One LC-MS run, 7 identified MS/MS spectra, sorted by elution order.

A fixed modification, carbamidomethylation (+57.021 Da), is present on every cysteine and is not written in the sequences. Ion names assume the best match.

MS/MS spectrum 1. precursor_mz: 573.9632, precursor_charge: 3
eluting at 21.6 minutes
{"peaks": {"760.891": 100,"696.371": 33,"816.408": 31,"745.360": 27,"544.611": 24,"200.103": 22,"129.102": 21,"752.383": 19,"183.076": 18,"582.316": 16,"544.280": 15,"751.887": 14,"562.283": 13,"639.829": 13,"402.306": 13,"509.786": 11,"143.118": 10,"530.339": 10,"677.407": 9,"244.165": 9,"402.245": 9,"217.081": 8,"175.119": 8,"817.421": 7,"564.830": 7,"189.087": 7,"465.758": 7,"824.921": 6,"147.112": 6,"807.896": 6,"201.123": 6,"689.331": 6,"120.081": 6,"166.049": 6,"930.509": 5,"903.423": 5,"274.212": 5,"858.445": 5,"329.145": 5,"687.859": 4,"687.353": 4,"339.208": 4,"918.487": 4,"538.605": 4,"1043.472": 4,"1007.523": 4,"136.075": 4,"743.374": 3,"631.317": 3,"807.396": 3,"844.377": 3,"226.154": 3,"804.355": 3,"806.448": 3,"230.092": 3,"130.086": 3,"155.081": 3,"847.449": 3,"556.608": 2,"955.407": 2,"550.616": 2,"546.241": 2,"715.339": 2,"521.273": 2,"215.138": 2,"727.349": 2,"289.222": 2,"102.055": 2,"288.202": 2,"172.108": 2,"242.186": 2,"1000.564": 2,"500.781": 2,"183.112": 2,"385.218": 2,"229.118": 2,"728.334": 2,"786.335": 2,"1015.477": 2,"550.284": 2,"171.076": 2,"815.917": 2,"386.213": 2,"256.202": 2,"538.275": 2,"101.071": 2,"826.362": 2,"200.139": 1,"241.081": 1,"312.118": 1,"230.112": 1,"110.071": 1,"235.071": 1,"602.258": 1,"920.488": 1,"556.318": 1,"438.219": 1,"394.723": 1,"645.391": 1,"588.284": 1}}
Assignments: 175.119: y1, 288.202: y2, 402.245: y3, 530.339: y4, 677.407: y5, 339.208: y5^2, 806.448: y6, 920.488: y7, 1007.523: y8, 582.316: y9^2, 639.829: y10^2, 696.371: y11^2, 760.891: y12^2, 824.921: y13^2, 550.284: y13^3, 200.103: b2, 329.145: b3, 1043.472: b9, 385.218: y3-17, 394.723: y6-18^2, 631.317: y10-17^2, 687.859: y11-17^2, 751.887: y12-18^2, 752.383: y12-17^2, 815.917: y13-18^2, 816.408: y13-17^2, 183.076: b2-17, 312.118: b3-17, 172.108: a2, 1015.477: a9, 201.123: internal-ID-28, 229.118: internal-ID, 101.071: Imm-Q, 102.055: Imm-E, 120.081: Imm-F, 550.616: y13^3 M+1
Proposed sequence: AQEIDRSNEFKNLR
Match probability: 99%
Molecular formula: C72H118N24O25
Matched intensity: 54%

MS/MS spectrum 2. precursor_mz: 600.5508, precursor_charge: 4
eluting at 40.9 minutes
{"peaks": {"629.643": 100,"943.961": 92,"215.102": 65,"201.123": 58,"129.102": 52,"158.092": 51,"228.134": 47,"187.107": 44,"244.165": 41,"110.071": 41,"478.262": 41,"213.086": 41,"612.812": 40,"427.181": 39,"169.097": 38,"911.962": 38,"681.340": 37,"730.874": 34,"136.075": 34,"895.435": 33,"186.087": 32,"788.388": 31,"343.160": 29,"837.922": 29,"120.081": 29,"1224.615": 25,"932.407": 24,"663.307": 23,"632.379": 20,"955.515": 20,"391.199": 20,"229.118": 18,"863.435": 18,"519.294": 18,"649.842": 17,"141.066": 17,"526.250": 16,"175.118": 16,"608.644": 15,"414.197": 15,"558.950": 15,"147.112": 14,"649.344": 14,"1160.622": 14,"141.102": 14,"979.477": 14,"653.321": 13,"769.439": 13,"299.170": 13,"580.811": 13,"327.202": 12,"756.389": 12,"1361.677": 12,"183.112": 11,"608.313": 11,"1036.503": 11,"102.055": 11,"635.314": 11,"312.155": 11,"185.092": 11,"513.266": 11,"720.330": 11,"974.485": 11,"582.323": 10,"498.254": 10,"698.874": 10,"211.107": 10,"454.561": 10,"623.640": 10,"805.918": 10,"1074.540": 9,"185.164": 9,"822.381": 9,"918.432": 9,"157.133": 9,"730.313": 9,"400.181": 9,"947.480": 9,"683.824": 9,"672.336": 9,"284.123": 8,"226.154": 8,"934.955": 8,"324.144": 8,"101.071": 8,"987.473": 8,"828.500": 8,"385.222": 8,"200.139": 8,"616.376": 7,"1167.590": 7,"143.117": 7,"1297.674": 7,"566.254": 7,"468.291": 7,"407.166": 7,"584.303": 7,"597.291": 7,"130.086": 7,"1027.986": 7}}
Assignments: 147.112: y1, 244.165: y2, 391.199: y3, 519.294: y4, 632.379: y5, 769.439: y6, 385.222: y6^2, 955.515: y7, 478.262: y7^2, 1167.590: y9, 584.303: y9^2, 1224.615: y10, 612.812: y10^2, 1361.677: y11, 681.340: y11^2, 454.561: y11^3, 730.874: y12^2, 788.388: y13^2, 837.922: y14^2, 558.950: y14^3, 895.435: y15^2, 597.291: y15^3, 943.961: y16^2, 629.643: y16^3, 979.477: y17^2, 653.321: y17^3, 1036.503: y18^2, 215.102: b2, 513.266: b5, 129.102: y1-18, 130.086: y1-17, 226.154: y2-18, 327.202: y3-64, 1160.622: y10-64, 580.811: y10-64^2, 1297.674: y11-64, 649.344: y11-64^2, 672.336: y11-18^2, 698.874: y12-64^2, 756.389: y13-64^2, 805.918: y14-64^2, 863.435: y15-64^2, 911.962: y16-64^2, 934.955: y16-18^2, 947.480: y17-64^2, 1027.986: y18-17^2, 187.107: a2, 141.102: internal-AP-28, 158.092: internal-NA-28, 169.097: internal-AP, 185.092: internal-PD-28, 186.087: internal-NA, 200.139: internal-IN-28, 201.123: internal-DI-28, 213.086: internal-PD, 228.134: internal-IN, 229.118: internal-DI, 284.123: internal-APD, 299.170: internal-INA, 312.155: internal-PDV, 324.144: internal-WH, 343.160: internal-DIN, 407.166: internal-HGPD, 414.197: internal-DINA, 427.181: internal-PDVD, 526.250: internal-PDVDV, 663.307: internal-PDVDVH, 110.071: Imm-H, 649.842: y11-64^2 M+1
Proposed sequence: VDINAPDVDVHGPDWHLKM[+15.9949]PK
Match probability: 99%
Molecular formula: C107H163N29O32S
Matched intensity: 82%

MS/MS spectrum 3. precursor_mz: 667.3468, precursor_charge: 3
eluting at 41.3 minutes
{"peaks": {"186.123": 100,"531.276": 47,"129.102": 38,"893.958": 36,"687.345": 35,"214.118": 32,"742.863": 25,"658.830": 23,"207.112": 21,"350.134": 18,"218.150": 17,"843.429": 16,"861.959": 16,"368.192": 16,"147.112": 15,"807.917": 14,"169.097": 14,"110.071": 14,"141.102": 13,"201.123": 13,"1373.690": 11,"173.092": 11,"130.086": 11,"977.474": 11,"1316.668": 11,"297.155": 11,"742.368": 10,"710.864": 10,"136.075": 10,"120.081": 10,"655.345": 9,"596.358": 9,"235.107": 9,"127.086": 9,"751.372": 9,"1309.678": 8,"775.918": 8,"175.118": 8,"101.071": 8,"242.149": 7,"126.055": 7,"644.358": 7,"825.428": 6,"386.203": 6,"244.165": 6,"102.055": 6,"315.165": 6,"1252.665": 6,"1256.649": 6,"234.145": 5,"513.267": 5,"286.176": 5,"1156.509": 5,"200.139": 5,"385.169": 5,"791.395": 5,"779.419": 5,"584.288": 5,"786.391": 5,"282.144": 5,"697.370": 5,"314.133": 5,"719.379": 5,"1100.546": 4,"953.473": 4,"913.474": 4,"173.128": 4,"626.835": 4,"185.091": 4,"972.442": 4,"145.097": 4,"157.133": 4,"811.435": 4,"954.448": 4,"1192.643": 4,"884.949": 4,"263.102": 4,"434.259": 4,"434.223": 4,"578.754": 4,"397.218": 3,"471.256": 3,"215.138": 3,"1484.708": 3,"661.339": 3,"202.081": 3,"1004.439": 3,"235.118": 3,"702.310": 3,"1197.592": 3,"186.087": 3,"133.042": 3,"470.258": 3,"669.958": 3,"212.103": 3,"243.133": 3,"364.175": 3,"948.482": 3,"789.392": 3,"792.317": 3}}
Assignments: 147.112: y1, 218.150: y2, 434.223: y4, 531.276: y5, 644.358: y6, 791.395: y7, 977.474: y8, 1316.668: y12, 658.830: y12^2, 1373.690: y13, 687.345: y13^2, 751.372: y14^2, 807.917: y15^2, 843.429: y16^2, 893.958: y17^2, 214.118: b2, 315.165: b3, 386.203: b4, 129.102: y1-18, 130.086: y1-17, 200.139: y2-18, 201.123: y2-17, 513.267: y5-18, 913.474: y8-64, 1252.665: y12-64, 626.835: y12-64^2, 1309.678: y13-64, 655.345: y13-64^2, 1484.708: y14-17, 719.379: y14-64^2, 742.368: y14-18^2, 742.863: y14-17^2, 775.918: y15-64^2, 811.435: y16-64^2, 861.959: y17-64^2, 884.949: y17-18^2, 297.155: b3-18, 368.192: b4-18, 186.123: a2, 661.339: parent-18^3, 145.097: internal-TA-28, 173.092: internal-TA, 185.091: internal-PS, 186.087: internal-QG, 212.103: internal-GPG, 242.149: internal-IQ, 286.176: internal-TAI, 314.133: internal-PSE, 385.169: internal-PSEA, 101.071: Imm-Q, 102.055: Imm-E
Proposed sequence: NVTAIQGPGGKWM[+15.9949]IPSEAK
Match probability: 99%
Molecular formula: C88H142N24O27S
Matched intensity: 69%

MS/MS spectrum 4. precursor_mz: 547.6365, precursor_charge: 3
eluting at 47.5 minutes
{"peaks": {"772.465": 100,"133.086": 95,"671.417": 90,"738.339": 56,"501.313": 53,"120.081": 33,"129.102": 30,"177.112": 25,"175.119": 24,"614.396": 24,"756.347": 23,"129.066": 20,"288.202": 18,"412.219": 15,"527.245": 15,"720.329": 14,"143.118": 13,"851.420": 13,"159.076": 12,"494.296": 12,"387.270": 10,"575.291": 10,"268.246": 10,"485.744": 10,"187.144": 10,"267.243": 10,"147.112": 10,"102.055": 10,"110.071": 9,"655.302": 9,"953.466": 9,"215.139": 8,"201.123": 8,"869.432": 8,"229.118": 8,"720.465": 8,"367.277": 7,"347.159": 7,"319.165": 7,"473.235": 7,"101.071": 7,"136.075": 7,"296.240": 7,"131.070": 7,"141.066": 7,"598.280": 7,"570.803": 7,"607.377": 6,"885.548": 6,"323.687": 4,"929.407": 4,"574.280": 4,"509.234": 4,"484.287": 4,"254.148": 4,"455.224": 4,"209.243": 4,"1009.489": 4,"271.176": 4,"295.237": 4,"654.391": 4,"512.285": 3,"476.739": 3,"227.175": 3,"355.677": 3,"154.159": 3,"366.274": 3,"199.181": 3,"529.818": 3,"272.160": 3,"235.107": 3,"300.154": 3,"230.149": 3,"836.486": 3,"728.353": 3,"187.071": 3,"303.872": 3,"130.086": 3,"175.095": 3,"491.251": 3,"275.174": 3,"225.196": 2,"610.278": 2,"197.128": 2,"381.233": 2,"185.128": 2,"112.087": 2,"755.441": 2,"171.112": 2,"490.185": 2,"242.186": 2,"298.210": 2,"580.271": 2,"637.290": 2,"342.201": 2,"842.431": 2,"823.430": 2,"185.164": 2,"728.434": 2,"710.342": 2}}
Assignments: 175.119: y1, 288.202: y2, 387.270: y3, 501.313: y4, 614.396: y5, 671.417: y6, 772.465: y7, 885.548: y8, 412.219: b4, 527.245: b5, 598.280: b6, 655.302: b7, 756.347: b8, 869.432: b9, 485.744: b10^2, 271.176: y2-17, 484.287: y4-17, 654.391: y6-17, 755.441: y7-17, 509.234: b5-18, 580.271: b6-18, 637.290: b7-18, 738.339: b8-18, 851.420: b9-18, 476.739: b10-18^2, 1009.489: b11-18, 728.353: a8, 129.066: internal-AG, 141.066: internal-GT-18, 143.118: internal-GL-28, 159.076: internal-GT, 171.112: internal-GL, 187.071: internal-DA, 187.144: internal-TI-28, 197.128: internal-TI-18, 215.139: internal-TI, 230.149: internal-TK, 254.148: internal-GTI-18, 272.160: internal-GTI, 101.071: Imm-Q, 112.087: Imm-R-17
Proposed sequence: [-17.0265]-QATKDAGTITGLNVLR
Match probability: 99%
Molecular formula: C70H121N21O24
Matched intensity: 57%

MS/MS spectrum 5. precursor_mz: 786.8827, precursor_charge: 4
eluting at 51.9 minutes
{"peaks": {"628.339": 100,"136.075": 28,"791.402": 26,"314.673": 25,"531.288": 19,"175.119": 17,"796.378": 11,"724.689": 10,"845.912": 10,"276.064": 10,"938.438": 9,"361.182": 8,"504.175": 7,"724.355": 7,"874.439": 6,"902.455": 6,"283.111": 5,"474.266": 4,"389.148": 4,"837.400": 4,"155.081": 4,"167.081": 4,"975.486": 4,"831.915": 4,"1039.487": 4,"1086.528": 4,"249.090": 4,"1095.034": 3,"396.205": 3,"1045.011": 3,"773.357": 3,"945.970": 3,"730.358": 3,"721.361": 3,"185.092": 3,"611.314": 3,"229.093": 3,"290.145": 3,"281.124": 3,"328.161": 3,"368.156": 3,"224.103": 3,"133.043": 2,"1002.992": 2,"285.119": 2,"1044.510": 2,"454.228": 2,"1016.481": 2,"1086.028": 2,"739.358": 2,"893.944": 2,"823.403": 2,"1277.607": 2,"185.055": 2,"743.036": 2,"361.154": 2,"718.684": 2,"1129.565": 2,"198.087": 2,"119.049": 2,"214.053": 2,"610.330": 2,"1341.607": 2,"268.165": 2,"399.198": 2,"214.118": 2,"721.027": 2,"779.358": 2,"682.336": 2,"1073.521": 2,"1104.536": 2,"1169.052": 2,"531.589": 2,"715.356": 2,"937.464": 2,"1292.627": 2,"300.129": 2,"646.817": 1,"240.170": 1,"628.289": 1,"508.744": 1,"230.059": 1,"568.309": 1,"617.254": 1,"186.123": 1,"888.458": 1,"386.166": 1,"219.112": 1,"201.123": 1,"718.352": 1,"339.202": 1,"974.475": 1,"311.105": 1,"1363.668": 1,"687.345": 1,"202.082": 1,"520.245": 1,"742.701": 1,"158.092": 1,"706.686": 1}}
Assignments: 175.119: y1, 290.145: y2, 361.182: y3, 474.266: y4, 531.288: y5, 628.339: y6, 314.673: y6^2, 791.402: y7, 396.205: y7^2, 938.438: y8, 1039.487: y9, 520.245: y9^2, 1341.607: y13, 276.064: b2, 389.148: b3, 504.175: b4, 617.254: b5, 773.357: b6, 1016.481: b8, 508.744: b8^2, 1129.565: b9, 1292.627: b10, 646.817: b10^2, 1363.668: b11, 682.336: b11^2, 739.358: b12^2, 796.378: b13^2, 845.912: b14^2, 902.455: b15^2, 945.970: b16^2, 974.475: b17^2, 1002.992: b18^2, 158.092: y1-17, 610.330: y6-18, 611.314: y6-17, 874.439: y8-64, 975.486: y9-64, 1277.607: y13-64, 730.358: b12-18^2, 837.400: b14-17^2, 893.944: b15-17^2, 937.464: b16-17^2, 1044.510: b19-18^2, 1045.011: b19-17^2, 1095.034: b20-18^2, 1169.052: b21-17^2, 133.043: a1, 361.154: a3, 155.081: internal-PG, 186.123: internal-NV-28, 201.123: internal-LS, 202.082: internal-SGG, 214.118: internal-NV, 229.093: internal-NN, 249.090: internal-TM[+15.9949], 268.165: internal-PGI, 283.111: internal-M[+15.9949]Y-28, 300.129: internal-ANN, 311.105: internal-M[+15.9949]Y, 328.161: internal-NNV, 339.202: internal-PGIA, 399.198: internal-ANNV, 454.228: internal-PGIAD, 136.075: Imm-Y
Proposed sequence: CDIDIRKDLYANNVLSGGTTM[+15.9949]YPGIADR
Match probability: 99%
Molecular formula: C133H214N38O46S2
Matched intensity: 82%

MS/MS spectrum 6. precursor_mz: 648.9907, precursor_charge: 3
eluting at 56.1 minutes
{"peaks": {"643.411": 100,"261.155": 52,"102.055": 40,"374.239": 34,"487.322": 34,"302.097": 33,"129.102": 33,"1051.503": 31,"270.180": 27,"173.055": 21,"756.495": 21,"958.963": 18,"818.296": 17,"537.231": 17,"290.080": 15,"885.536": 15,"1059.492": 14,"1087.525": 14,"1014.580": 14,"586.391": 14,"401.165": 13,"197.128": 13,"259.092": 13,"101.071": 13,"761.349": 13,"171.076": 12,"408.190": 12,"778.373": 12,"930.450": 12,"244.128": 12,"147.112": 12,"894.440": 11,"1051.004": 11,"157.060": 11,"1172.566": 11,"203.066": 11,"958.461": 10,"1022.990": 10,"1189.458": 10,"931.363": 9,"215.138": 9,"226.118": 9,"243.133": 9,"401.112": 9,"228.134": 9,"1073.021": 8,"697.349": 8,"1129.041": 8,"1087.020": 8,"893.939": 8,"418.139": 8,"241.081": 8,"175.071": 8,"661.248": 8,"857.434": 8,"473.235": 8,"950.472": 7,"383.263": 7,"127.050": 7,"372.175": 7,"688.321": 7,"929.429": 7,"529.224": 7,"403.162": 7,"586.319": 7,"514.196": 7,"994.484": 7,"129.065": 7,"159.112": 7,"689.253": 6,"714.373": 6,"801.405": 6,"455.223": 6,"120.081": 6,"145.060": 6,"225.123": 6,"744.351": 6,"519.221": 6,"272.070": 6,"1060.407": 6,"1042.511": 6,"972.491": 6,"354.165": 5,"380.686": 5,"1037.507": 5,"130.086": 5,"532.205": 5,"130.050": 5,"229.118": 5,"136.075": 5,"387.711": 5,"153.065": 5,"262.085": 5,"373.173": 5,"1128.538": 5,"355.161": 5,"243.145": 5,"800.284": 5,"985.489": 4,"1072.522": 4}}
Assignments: 147.112: y1, 261.155: y2, 374.239: y3, 487.322: y4, 586.391: y5, 643.411: y6, 756.495: y7, 885.536: y8, 1014.580: y9, 173.055: b2, 302.097: b3, 401.165: b4, 529.224: b5, 689.253: b6, 818.296: b7, 1189.458: b10, 129.102: y1-18, 130.086: y1-17, 243.145: y2-18, 244.128: y2-17, 800.284: b7-18, 145.060: a2, 373.173: a4, 270.180: internal-LGV, 354.165: internal-EIE-18, 372.175: internal-EIE, 383.263: internal-LGVI, 403.162: internal-CEI, 418.139: internal-QCE, 532.205: internal-CEIE, 101.071: Imm-Q, 102.055: Imm-E
Proposed sequence: GDEVQCEIEELGVIINK
Match probability: 99%
Molecular formula: C82H137N21O31S
Matched intensity: 50%

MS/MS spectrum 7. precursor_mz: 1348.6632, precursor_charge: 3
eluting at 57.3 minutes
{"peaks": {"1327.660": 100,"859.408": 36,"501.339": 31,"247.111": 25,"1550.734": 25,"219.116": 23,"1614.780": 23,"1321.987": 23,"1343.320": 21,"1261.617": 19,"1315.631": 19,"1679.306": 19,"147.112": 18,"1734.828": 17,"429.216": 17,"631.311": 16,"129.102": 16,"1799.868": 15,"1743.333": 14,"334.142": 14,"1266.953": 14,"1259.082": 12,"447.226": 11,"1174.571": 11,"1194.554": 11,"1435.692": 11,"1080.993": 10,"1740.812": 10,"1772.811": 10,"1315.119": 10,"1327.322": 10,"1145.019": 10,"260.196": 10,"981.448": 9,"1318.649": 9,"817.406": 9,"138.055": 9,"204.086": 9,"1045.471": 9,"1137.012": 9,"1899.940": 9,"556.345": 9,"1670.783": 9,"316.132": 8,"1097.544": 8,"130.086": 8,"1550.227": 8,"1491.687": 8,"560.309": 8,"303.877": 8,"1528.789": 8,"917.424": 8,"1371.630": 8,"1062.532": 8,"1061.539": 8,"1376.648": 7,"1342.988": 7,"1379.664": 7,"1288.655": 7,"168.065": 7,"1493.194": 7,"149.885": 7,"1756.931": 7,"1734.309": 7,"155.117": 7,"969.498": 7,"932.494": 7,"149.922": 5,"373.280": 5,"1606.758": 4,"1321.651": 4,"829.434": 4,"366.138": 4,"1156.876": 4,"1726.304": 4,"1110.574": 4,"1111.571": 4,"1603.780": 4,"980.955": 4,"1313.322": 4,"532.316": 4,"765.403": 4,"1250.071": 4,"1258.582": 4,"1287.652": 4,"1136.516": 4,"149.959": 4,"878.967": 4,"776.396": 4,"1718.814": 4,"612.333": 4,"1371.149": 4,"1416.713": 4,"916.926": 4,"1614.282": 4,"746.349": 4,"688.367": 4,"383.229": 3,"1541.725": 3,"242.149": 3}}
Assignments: 147.112: y1, 260.196: y2, 373.280: y3, 501.339: y4, 776.396: y6, 932.494: y7, 1061.539: y8, 1261.617: y10, 631.311: y10^2, 1376.648: y11, 1603.780: y13, 859.408: y14^2, 916.926: y15^2, 980.955: y16^2, 1045.471: y17^2, 1080.993: y18^2, 1145.019: y19^2, 1194.554: y20^2, 1258.582: y21^2, 1315.119: y22^2, 1435.692: y24^2, 1493.194: y25^2, 1550.227: y26^2, 1614.282: y27^2, 247.111: b2, 334.142: b3, 447.226: b4, 560.309: b5, 688.367: b6, 817.406: b7, 1174.571: b10, 1287.652: b11, 1528.789: b13, 129.102: y1-18, 130.086: y1-17, 1136.516: y19-17^2, 1250.071: y21-17^2, 1541.725: y26-17^2, 1734.309: y29-17^2, 316.132: b3-18, 383.229: b4-64, 429.216: b4-18, 1110.574: b10-64, 969.498: b17-17^2, 219.116: a2, 532.316: a5, 1327.322: parent-64^3, 1342.988: parent-17^3, 242.149: internal-LQ, 981.448: y16^2 M+1, 1111.571: b10-64 M+1, 1137.012: y19-17^2 M+1, 1315.631: y22^2 M+1, 1343.320: parent-17^3 M+1, 1550.734: y26^2 M+1
Proposed sequence: M[+15.9949]VSLLQEKNDLQLQVQAEQDNLNDAEERCDQLIK
Match probability: 99%
Molecular formula: C167H279N49O63S2
Matched intensity: 55%

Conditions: The sample comes from Homo sapiens. Sample conditions: material: right atrium biopsy; clinical group: mitral valve regurgitation; fraction: 12. Enzymatic digestion was performed using trypsin. The measurements used Q Exactive as the mass spectrometer and HCD for fragmentation.